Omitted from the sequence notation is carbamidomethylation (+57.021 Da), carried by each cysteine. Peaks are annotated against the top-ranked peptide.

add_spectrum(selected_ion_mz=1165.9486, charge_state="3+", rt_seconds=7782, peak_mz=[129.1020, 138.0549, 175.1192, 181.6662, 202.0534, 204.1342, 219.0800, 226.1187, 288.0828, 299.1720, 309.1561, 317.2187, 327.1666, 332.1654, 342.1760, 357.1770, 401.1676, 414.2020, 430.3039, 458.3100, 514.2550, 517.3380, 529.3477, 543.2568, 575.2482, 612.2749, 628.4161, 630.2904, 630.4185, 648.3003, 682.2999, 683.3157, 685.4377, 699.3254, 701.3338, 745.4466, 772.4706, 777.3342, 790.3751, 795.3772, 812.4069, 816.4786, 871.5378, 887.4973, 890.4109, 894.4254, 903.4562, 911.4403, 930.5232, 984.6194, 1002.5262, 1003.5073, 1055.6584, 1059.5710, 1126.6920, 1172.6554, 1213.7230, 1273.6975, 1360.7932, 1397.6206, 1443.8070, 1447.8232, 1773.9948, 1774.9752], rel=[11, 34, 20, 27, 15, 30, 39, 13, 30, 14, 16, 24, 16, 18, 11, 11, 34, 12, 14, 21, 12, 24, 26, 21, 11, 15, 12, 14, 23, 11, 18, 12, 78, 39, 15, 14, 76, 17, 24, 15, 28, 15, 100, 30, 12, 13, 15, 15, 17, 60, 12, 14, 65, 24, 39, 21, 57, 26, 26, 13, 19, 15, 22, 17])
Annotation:
m/z 175.1192: y1+ +R
m/z 458.3100: y4+ +ALV
m/z 529.3477: y5+ +A
m/z 628.4161: y6+ +V
m/z 685.4377: y7+ +G
m/z 772.4706: y8+ +S
m/z 871.5378: y9+ +V
m/z 984.6194: y10+ +I
m/z 1055.6584: y11+ +A
m/z 1126.6920: y12+ +A
m/z 1213.7230: y13+ +S
m/z 1360.7932: y14+ +F
m/z 1447.8232: y15+ +S
m/z 1773.9948: y19+
m/z 887.4973: y19++
m/z 288.0828: b3+ +DDG
m/z 401.1676: b4+ +L
m/z 514.2550: b5+ +I
m/z 699.3254: b7+ +NA
m/z 812.4069: b8+ +I
m/z 1397.6206: b14+
m/z 682.2999: b7-NH3+
m/z 226.1187: internal-PAG
m/z 299.1720: internal-INA
m/z 327.1666: internal-PAGT
m/z 357.1770: internal-AIDG
m/z 414.2020: internal-NAID
ID: DDGLINAIDGPDNSLLVPAGTSFSAAIVSGVAALVR (0.99)
Elemental formula: C153H251N41O52; Mass error: -0.5 ppm; Share of listed intensity explained: 57%; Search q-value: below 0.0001; From protein: Mycosin-5 (mycP5, O53945); Stretches of unproven order: D1-G3, N6-A7, D9-S14, L15-V17, P18-T21, A33-V35

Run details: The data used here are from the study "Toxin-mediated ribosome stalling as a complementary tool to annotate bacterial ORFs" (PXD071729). Species: Mycobacterium tuberculosis H37Rv. Proteins were digested with trypsin. MS used: Orbitrap Eclipse.